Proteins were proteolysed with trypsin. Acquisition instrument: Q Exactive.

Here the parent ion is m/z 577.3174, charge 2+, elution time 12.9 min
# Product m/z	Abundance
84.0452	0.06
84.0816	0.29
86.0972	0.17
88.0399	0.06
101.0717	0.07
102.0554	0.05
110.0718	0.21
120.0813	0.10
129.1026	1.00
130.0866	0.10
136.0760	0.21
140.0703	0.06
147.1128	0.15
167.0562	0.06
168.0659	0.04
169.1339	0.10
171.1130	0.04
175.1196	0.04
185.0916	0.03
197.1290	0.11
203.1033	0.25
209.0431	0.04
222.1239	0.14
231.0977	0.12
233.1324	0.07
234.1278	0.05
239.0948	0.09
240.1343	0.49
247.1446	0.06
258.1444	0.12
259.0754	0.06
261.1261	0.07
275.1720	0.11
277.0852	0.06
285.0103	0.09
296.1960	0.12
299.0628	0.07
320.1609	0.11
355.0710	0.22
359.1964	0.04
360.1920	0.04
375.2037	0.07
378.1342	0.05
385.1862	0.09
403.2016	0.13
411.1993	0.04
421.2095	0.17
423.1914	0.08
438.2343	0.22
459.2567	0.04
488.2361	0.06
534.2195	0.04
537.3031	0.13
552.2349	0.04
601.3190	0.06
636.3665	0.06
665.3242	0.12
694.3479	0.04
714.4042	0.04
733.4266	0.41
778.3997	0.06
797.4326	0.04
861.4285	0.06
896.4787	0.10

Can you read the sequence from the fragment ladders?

From precursor m/z 577.3174 and charge 2+, the neutral mass comes to 1152.620 Da.

y ladder, read from the C-terminal end, beginning with water plus a proton (19.018):
y1 147.1128: +128.0950 = K
y ion 275.1720: +128.0592 = a gap, perhaps Q, or A + G
y ion 438.2343: +163.0623 = Y
y ion 537.3031: +99.0688 = V
y ion 636.3665: +99.0634 = V
y ion 733.4266: +97.0601 = P
y ion 896.4787: +163.0521 = Y
MH+ minus the last y ion: 257.15 = a gap, perhaps E + K, or R + T

b ladder, starting at 1.007 for a proton, read from the N-terminus:
b2 258.1444: +257.1371 = a gap, perhaps E + K, or R + T
b3 421.2095: +163.0651 = Y

These singly charged ions give only part of the sequence: (257.1371 Da)YPVVY(128.0592 Da)K.

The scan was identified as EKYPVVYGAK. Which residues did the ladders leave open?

EK weighs 257.138, for the gap of 257.1371.
GA weighs 128.059, for the gap of 128.0592.
The whole peptide comes to 1152.618 Da, against 1152.620 measured.

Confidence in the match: 99%
Annotation:
  84.0452 imm. E-H2O
  84.0816 imm. K-NH3
  102.0554 a1
  129.1026 y1-H2O
  130.0866 y1-NH3
  136.0760 imm. Y
  147.1128 y1
  240.1343 b2-H2O
  258.1444 b2
  275.1720 y3
  296.1960 internal PVV
  320.1609 internal VYG
  360.1920 internal YPV
  403.2016 b3-H2O
  421.2095 b3
  438.2343 y4
  459.2567 internal YPVV
  537.3031 y5
  636.3665 y6
  733.4266 y7
  896.4787 y8
Looks chimeric with: TEM[Oxidation]ILEM[Oxidation]EK/2 at m/z 578.27, with b2 231.0977, b3 378.1342, y3 423.1914, y4 552.2349, y6 778.3997